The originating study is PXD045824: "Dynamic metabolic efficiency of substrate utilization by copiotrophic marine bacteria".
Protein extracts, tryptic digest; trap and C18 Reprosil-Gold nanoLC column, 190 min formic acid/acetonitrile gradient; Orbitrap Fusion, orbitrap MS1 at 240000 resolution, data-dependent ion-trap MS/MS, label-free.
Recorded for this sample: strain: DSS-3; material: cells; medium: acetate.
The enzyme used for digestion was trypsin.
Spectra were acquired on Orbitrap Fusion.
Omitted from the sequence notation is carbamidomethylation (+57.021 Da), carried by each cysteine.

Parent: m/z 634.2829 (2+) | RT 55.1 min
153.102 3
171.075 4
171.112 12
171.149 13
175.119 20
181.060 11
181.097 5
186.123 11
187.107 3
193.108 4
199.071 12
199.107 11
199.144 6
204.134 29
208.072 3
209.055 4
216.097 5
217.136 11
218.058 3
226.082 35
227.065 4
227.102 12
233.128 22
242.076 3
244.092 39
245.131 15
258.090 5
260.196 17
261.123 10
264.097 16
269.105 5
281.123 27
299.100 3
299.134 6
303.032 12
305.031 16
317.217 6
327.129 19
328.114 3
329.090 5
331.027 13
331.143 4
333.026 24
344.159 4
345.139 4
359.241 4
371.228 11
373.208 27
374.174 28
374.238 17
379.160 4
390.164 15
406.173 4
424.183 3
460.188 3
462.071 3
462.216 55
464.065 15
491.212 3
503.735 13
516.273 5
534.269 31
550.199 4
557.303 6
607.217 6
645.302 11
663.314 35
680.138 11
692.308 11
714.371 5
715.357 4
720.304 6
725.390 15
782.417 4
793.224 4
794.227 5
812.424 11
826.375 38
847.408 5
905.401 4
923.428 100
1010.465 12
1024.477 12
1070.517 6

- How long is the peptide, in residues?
  Number of residues: 11.

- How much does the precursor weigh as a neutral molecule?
  1266.551 Da, calculated as (m/z − 1.00728) × 2.

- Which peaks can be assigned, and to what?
  204.134 → y2 +GK
317.217 → y3 +L
374.238 → y4 +G
534.269 → y5 +C
663.314 → y6 +E
826.375 → y7 +Y
923.428 → y8 +P
462.216 → y8^2
1024.477 → y9 +T
244.092 → b2 +EN
345.139 → b3 +T
186.123 → y2-H2O
187.107 → y2-NH3
645.302 → y6-H2O
503.735 → y9-H2O^2
226.082 → b2-H2O
227.065 → b2-NH3
327.129 → b3-H2O
328.114 → b3-NH3
424.183 → b4-H2O
216.097 → a2
171.112 → internal GL
181.097 → internal TP-H2O
199.107 → internal TP
218.058 → internal CG
233.128 → internal PY-CO
261.123 → internal PY
331.143 → internal CGL
390.164 → internal PYE
491.212 → internal TPYE
550.199 → internal PYEC
607.217 → internal PYECG
720.304 → internal PYECGL

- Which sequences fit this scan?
  1. ENTPYECGLGK 99%

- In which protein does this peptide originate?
  Dimethylsulfoniopropionate demethylase DmdA (dmdA, Q5LS57, Ruegeria pomeroyi), residues 252 to 262.

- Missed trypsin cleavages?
  No missed cleavages.